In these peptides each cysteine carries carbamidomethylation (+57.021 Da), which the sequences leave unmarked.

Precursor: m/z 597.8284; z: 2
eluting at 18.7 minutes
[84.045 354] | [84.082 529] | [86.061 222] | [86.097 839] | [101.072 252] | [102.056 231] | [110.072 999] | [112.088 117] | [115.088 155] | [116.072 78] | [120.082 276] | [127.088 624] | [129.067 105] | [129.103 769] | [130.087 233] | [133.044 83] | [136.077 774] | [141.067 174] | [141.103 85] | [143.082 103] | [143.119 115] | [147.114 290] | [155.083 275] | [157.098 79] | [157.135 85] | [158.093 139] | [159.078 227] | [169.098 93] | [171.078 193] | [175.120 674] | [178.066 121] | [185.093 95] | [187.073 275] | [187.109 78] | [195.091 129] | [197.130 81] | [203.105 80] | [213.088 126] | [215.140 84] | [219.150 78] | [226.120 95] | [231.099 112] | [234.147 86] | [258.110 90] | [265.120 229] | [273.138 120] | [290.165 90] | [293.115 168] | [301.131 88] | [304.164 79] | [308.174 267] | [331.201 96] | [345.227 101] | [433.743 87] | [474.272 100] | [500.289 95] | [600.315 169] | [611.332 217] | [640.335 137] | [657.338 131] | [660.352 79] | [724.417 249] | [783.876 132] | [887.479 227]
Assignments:
| m/z | ion |
|---|---|
| 175.12 | y1 |
| 345.23 | y3 |
| 474.27 | y4 |
| 611.33 | y5 |
| 724.42 | y6 |
| 887.48 | y7 |
| 308.17 | b3 |
| 158.09 | y1-17 |
| 290.17 | b3-18 |
| 143.12 | a2 |
| 84.05 | immonium E-18 |
| 86.10 | immonium L/I |
| 102.06 | immonium E |
| 110.07 | immonium H |
| 112.09 | immonium R-17 |
| 136.08 | immonium Y |
Hits: {"LGHYLHEVAR": "99%"}
Modified residues: none | Intensity explained: 41% | Backbone bonds with an ion: 6 of 9 | Observed mass: 1193.642 Da | Residues the ladder does not order: L1-H3, V8-A9

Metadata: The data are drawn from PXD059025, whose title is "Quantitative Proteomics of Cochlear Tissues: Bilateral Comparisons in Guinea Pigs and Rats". The study covers Rattus norvegicus and Cavia porcellus. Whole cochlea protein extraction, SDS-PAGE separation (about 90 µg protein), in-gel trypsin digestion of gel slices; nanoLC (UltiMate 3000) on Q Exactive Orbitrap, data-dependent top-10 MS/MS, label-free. Experimental condition: run type: fraction series; material: cochlea (whole tissue); health: healthy; extract: SDS-PAGE in-gel trypsin digest; fraction: gel slice 4. The digesting enzyme was trypsin. Peptides were fragmented with HCD and the spectra were recorded on Q Exactive.